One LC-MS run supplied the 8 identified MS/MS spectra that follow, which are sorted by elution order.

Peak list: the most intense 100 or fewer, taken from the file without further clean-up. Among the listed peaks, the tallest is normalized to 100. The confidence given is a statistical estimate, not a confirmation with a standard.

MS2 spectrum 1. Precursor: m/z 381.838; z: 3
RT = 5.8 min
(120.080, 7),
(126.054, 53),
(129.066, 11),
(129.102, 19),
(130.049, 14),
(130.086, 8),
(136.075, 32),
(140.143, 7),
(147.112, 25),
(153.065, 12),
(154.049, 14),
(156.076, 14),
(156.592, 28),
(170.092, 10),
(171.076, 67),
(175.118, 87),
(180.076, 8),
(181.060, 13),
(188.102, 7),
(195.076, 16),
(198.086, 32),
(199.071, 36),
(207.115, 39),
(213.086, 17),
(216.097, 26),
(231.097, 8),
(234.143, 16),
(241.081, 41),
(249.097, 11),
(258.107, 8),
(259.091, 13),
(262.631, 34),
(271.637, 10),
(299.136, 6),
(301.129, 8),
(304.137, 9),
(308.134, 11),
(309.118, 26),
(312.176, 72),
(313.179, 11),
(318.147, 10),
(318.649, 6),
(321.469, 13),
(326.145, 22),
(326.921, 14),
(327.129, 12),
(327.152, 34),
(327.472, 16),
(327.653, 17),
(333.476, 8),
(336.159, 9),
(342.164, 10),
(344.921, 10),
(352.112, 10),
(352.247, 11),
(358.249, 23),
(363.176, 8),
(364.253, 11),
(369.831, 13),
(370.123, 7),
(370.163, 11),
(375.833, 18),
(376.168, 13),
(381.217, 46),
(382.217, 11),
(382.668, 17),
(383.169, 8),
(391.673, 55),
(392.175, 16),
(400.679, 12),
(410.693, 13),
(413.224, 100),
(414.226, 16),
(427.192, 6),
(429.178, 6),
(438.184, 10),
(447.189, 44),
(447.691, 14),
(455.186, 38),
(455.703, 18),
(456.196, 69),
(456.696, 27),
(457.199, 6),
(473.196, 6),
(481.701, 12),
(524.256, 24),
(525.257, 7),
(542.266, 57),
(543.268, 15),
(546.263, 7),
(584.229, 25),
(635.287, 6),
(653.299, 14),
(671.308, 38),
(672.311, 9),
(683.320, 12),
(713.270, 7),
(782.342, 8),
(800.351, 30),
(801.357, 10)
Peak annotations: y(1) 175.118, y(2) 312.176, y(2)^2 156.592, y(3) 413.224, y(3)^2 207.115, y(4) 542.266, y(4)^2 271.637, y(5) 671.308, y(5)^2 336.159, y(6) 800.351, y(6)^2 400.679, b(2) 216.097, b(4) 473.196, y(4)-H2O 524.256, y(4)-H2O^2 262.631, y(5)-H2O 653.299, y(5)-H2O^2 327.152, y(6)-H2O 782.342, y(6)-H2O^2 391.673, y(7)-H2O^2 455.703, y(7)-NH3^2 456.196, b(2)-H2O 198.086, b(2)-NH3 199.071, b(3)-H2O 326.145, b(3)-NH3 327.129, b(4)-H2O 455.186, b(5)-H2O 584.229, b(6)-H2O 713.270, a(2) 188.102, p-H2O^3 375.833, internal-ET-H2O 213.086, internal-ET 231.097, internal-EE-H2O 241.081, internal-QE 258.107, internal-EE 259.091, y(2) isotope 313.179, y(5)-H2O^2 isotope 327.653, p-H2O^3 isotope 376.168, y(6)-H2O^2 isotope 392.175, y(3) isotope 414.226, y(7)-NH3^2 isotope 456.696, y(7)-NH3^2 2nd isotope 457.199, y(4)-H2O isotope 525.257, y(4) isotope 543.268, y(5) isotope 672.311, y(6) isotope 801.357
Peptide: QSQEEETHR - 0.99

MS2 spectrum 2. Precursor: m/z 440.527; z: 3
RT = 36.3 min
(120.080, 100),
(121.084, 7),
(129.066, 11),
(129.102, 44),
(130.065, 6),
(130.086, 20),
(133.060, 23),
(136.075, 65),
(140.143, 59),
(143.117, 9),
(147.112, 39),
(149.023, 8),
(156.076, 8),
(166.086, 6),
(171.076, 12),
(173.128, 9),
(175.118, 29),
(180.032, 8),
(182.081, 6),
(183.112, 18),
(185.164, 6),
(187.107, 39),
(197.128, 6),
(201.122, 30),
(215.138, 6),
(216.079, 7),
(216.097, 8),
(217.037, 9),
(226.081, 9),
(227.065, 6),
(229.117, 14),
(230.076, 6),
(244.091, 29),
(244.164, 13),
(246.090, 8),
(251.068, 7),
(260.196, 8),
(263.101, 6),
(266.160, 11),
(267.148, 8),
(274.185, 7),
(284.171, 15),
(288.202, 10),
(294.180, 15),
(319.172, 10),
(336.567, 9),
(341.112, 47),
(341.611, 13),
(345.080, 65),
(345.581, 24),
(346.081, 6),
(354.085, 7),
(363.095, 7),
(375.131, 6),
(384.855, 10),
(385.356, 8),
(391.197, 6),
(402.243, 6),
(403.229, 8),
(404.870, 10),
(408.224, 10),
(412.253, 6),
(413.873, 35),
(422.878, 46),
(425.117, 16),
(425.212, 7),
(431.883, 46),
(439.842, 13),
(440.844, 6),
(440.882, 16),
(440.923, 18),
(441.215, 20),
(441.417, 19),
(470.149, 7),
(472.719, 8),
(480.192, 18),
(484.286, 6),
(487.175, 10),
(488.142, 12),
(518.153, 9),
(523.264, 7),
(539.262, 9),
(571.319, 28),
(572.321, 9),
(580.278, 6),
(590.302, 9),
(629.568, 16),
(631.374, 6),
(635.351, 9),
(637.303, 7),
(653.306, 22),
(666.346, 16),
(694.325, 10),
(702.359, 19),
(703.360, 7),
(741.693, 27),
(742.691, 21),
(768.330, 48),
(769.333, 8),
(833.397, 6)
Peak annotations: y(1) 147.112, y(2) 284.171, y(4) 484.286, y(5) 571.319, y(6) 702.359, y(7) 833.397, b(2) 244.091, b(4) 487.175, y(1)-H2O 129.102, y(1)-NH3 130.086, y(2)-H2O 266.160, y(2)-NH3 267.148, y(8)-H2O^2 472.719, b(2)-H2O 226.081, b(2)-NH3 227.065, b(3)-NH3 341.112, b(4)-NH3 470.149, a(2) 216.097, y(5) isotope 572.321, y(6) isotope 703.360
Peptide: DQNEMMSSLHK - 0.99

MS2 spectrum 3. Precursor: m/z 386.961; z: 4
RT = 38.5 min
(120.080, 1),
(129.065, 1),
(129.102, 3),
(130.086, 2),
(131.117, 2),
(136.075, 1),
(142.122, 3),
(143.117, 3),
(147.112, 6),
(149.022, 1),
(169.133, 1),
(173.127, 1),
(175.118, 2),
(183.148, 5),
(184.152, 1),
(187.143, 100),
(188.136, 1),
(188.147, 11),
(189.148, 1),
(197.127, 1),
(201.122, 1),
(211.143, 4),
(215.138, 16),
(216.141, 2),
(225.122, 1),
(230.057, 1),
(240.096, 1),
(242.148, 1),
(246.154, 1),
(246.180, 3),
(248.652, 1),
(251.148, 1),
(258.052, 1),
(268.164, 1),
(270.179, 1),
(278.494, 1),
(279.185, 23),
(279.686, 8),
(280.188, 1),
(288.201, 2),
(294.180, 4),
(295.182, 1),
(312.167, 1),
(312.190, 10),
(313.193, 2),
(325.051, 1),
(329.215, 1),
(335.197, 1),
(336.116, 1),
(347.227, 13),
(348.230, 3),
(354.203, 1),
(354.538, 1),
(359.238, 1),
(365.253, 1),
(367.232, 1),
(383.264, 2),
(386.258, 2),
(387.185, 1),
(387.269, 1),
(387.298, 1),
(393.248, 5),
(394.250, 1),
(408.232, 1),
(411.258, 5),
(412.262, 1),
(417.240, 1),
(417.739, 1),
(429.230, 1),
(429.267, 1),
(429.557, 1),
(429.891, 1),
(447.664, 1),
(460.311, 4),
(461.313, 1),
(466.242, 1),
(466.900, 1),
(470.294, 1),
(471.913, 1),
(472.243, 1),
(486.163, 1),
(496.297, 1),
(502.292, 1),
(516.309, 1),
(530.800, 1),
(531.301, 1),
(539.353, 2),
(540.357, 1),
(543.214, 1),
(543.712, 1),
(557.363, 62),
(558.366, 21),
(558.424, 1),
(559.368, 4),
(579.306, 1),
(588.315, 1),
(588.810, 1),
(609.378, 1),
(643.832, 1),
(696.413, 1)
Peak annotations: y(1) 175.118, y(2) 246.154, y(3) 359.238, y(4) 496.297, y(4)^2 248.652, y(5) 609.378, y(6) 696.413, y(7)^2 417.240, y(7)^3 278.494, y(9)^2 502.292, y(9)^3 335.197, y(10)^2 530.800, y(10)^3 354.203, y(11)^2 588.315, b(2) 242.148, y(7)-H2O^2 408.232, y(11)-H2O^2 579.306, y(12)-NH3^2 643.832, b(2)-NH3 225.122, y(10)^3 isotope 354.538, y(7)^2 isotope 417.739, y(10)^2 isotope 531.301
Peptide: LQQDGGLHSLHIAR - 0.90

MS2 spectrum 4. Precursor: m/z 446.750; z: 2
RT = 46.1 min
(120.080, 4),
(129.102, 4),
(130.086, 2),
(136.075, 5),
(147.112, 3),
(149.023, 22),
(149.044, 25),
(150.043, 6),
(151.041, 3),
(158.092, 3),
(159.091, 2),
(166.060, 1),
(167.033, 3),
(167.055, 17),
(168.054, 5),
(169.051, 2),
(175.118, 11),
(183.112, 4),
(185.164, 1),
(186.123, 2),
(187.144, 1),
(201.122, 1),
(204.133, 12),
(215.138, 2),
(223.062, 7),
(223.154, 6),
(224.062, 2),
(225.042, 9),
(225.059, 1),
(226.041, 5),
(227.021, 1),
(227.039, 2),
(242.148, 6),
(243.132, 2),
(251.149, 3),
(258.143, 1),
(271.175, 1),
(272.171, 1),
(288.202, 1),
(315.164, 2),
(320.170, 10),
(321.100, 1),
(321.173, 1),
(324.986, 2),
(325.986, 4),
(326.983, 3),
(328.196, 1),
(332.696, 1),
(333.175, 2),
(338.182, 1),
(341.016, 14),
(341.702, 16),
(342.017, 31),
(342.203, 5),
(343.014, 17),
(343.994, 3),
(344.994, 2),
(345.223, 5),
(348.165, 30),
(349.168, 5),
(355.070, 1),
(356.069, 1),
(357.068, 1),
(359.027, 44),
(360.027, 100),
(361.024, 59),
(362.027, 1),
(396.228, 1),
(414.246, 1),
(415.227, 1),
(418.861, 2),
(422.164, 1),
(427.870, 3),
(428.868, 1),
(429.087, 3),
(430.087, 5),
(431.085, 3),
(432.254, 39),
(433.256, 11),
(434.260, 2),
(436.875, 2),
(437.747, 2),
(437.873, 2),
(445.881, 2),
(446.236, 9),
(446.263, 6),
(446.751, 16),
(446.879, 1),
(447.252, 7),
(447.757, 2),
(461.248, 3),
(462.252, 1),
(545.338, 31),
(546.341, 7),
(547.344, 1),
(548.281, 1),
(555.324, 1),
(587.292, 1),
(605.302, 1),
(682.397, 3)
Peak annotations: y(1) 175.118, y(2) 288.202, y(3) 345.223, y(4) 432.254, y(5) 545.338, y(6) 682.397, y(6)^2 341.702, b(3) 348.165, b(4) 461.248, b(5) 548.281, b(6) 605.302, y(1)-NH3 158.092, y(2)-NH3 271.175, y(3)-NH3 328.196, y(4)-H2O 414.246, y(4)-NH3 415.227, y(6)-H2O^2 332.696, b(6)-H2O 587.292, a(2) 183.112, a(3) 320.170, a(4) 433.256, p-H2O^2 437.747, p^2 446.751, internal-ISG 258.143, internal-HIS 338.182, a(3) isotope 321.173, y(6)^2 isotope 342.203, b(3) isotope 349.168, a(4) isotope 434.260, p^2 isotope 447.252, p^2 2nd isotope 447.757, b(4) isotope 462.252, y(5) isotope 546.341, y(5) 2nd isotope 547.344
Peptide: (-17.03)-QVHISGIR - 0.99

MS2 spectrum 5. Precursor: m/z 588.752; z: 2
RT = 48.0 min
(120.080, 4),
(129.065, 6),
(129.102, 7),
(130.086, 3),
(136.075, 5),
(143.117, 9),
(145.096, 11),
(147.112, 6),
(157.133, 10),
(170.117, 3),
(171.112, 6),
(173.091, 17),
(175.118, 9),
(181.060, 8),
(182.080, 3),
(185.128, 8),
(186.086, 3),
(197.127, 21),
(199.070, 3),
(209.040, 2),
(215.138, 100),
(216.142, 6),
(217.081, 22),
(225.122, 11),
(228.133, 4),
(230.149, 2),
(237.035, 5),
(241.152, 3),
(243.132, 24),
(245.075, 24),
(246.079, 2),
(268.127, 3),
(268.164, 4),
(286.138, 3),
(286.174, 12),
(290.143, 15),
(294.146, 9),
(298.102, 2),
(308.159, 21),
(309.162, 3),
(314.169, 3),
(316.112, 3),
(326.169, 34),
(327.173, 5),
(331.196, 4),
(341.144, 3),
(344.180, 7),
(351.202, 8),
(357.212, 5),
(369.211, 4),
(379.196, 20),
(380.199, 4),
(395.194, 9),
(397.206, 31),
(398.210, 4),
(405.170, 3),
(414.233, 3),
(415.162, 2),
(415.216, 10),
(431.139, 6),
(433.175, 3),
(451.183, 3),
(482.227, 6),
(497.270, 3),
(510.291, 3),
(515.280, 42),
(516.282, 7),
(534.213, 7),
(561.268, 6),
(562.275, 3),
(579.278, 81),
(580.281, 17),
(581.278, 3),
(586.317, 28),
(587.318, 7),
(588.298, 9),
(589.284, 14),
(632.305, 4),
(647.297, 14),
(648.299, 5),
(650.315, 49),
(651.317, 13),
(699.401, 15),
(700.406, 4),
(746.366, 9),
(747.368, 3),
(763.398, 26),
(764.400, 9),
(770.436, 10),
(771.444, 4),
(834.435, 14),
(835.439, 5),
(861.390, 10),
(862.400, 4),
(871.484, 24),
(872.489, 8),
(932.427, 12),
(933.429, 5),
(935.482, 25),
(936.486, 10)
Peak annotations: y(1) 175.118, y(2) 290.143, y(3) 405.170, y(4) 534.213, y(5) 647.297, y(6) 746.366, y(7) 861.390, y(8) 932.427, b(2) 245.075, b(3) 316.112, b(4) 431.139, b(3)-H2O 298.102, a(2) 217.081, b(2) isotope 246.079, y(5) isotope 648.299, y(6) isotope 747.368, y(7) isotope 862.400, y(8) isotope 933.429
Peptide: DEADVLEDDR - 0.90
Likely interfering peptide: EITALAPSTM(+15.99)K (2+, m/z 589.31): y(1) 147.112, b(2) 243.132, y(2) 294.146, b(3) 344.180, y(3) 395.194, b(4) 415.216, y(4) 482.227, y(5) 579.278, y(6) 650.315, y(7) 763.398, y(8) 834.435, y(9) 935.482

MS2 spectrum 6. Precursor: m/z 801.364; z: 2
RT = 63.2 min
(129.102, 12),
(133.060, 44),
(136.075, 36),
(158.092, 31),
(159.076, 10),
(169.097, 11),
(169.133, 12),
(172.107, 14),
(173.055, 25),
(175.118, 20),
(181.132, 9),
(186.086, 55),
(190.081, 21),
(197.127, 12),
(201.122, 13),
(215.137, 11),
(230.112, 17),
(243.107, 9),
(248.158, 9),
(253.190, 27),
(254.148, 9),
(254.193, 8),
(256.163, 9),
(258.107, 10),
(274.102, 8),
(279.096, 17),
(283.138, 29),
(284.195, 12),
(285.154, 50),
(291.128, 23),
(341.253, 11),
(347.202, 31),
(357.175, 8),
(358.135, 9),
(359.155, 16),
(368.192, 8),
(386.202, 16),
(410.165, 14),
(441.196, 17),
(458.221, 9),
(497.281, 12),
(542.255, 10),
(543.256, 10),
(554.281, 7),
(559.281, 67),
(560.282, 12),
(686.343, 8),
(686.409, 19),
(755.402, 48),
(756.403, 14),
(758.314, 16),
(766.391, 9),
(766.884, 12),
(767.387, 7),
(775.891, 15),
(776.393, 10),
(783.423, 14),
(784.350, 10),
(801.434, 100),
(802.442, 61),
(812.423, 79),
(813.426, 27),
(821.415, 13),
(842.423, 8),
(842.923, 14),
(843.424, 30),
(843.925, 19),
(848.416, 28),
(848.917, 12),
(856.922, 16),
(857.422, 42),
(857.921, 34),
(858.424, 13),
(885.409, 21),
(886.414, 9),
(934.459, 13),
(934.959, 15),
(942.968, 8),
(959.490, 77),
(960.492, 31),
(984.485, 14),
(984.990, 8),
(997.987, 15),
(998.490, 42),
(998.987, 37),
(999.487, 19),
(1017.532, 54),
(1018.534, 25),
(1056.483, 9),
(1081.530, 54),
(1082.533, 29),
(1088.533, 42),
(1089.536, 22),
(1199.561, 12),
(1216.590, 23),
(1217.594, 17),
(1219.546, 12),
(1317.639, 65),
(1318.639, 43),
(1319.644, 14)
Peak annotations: y(1) 175.118, y(7) 885.409, y(8) 984.485, y(9) 1081.530, b(2) 279.096, y(1)-NH3 158.092, y(7)-CH4SO 821.415, y(9)-CH4SO 1017.532, imm Y 136.075, y(7) isotope 886.414, y(9)-CH4SO isotope 1018.534, y(9) isotope 1082.533
Peptide: YDGGQPVTGYLM(+15.99)ER - 0.90
Likely interfering peptide: NAVTQEFGPVPDTAR (2+, m/z 801.39): b(2) 186.086, b(3) 285.154, y(3) 347.202, b(4) 386.202, y(5) 559.281, y(7) 755.402, y(8) 812.423, y(9) 959.490, y(10) 1088.533, y(11) 1216.590, y(12) 1317.639

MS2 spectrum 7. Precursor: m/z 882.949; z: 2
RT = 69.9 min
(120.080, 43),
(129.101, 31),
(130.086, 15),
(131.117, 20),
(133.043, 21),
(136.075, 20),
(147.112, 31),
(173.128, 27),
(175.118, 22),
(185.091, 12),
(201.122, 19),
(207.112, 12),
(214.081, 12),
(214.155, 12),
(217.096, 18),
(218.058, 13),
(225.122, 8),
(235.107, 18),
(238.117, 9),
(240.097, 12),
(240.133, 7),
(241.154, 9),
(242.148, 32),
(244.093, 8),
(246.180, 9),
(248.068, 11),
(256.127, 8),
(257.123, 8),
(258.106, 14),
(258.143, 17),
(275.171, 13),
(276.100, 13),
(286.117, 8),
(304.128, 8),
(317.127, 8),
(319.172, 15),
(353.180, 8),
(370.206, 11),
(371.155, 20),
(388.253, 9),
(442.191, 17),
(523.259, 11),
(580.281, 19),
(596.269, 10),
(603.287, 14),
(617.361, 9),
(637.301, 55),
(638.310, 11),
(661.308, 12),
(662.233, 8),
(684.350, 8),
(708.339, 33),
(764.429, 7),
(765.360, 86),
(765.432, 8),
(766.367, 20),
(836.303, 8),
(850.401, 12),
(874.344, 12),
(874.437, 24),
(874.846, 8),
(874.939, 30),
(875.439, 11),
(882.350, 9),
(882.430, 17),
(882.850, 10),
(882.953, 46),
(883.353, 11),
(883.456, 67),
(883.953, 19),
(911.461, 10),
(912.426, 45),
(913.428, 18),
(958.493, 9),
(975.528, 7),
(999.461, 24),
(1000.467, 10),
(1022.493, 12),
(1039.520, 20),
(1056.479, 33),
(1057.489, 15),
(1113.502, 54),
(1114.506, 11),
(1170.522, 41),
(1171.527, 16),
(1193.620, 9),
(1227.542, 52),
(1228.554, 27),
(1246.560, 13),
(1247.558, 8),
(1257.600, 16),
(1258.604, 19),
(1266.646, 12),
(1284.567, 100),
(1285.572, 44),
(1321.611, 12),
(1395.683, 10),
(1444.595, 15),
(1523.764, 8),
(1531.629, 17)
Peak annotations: y(1) 147.112, y(2) 275.171, y(3) 388.253, y(5) 617.361, y(6) 764.429, y(7) 911.461, y(8) 1039.520, y(10) 1266.646, y(11) 1395.683, b(2) 242.148, b(3) 370.206, y(1)-H2O 129.101, y(1)-NH3 130.086, y(2)-NH3 258.143, y(8)-CH4SO 975.528, y(8)-NH3 1022.493, b(2)-NH3 225.122, b(3)-NH3 353.180, b(5)-NH3 596.269, a(2) 214.155, p-NH3^2 874.437, p^2 882.953, imm F 120.080, p-NH3^2 isotope 874.939, p-NH3^2 2nd isotope 875.439, p^2 isotope 883.456, p^2 2nd isotope 883.953
Peptide: LQQENLQM(+15.99)FTQLQK - 0.99
Likely interfering peptide: FSSC(+57.02)GGGGGSFGAGGGFGSR (2+, m/z 883.37): y(1) 175.118, b(2) 235.107, y(3) 319.172, y(5) 523.259, y(6) 580.281, y(7) 637.301, y(8) 708.339, y(9) 765.360, y(10) 912.426, y(11) 999.461, y(12) 1056.479, y(13) 1113.502, y(14) 1170.522, y(15) 1227.542, y(16) 1284.567, y(17) 1444.595, y(18) 1531.629

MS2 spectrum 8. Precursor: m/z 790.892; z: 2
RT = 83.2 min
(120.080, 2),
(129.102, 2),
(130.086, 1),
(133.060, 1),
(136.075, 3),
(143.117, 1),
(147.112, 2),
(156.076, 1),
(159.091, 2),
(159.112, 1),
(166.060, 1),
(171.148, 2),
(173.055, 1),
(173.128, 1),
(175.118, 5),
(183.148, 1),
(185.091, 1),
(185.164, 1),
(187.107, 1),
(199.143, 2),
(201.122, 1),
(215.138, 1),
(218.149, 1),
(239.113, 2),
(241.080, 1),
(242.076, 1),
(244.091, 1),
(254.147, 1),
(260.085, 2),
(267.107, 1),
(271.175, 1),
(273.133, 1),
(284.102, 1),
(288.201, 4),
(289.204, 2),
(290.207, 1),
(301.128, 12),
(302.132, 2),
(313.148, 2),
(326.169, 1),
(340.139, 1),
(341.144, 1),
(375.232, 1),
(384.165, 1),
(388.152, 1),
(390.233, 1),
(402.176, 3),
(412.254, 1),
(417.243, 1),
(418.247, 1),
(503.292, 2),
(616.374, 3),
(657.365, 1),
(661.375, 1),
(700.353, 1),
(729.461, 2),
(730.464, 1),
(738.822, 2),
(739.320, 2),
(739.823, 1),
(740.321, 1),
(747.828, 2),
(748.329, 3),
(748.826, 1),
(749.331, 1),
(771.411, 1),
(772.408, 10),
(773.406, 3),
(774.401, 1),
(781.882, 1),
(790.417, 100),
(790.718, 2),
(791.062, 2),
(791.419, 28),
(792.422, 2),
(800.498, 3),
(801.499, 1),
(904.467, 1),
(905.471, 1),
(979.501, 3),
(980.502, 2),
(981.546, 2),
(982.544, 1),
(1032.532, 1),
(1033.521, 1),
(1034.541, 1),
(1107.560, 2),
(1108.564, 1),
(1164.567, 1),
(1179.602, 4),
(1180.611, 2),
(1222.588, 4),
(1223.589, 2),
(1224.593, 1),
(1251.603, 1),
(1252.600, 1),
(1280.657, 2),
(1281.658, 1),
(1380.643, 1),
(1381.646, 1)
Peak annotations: y(1) 147.112, y(2) 218.149, y(4) 390.233, y(11) 1179.602, y(12) 1280.657, b(2) 301.128, b(3) 402.176, y(1)-H2O 129.102, y(1)-NH3 130.086, y(2)-NH3 201.122, y(3)-H2O 271.175, y(13)-H2O^2 700.353, b(3)-H2O 384.165, a(2) 273.133, p-H2O^2 781.882, internal-PLD 326.169, imm F 120.080, imm Y 136.075, b(2) isotope 302.132, y(11) isotope 1180.611, y(12) isotope 1281.658
Peptide: YHTPLDMFSVTAAK - 0.99

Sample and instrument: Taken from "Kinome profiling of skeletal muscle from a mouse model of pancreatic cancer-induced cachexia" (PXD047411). The sample was sourced from Mus musculus. Conditions of this sample: strain: C57BL/6J; material: quadriceps muscle; extract: multiplexed kinase inhibitor bead enrichment. Digestion protease: trypsin. Instrument: Q Exactive HF; fragmentation: HCD.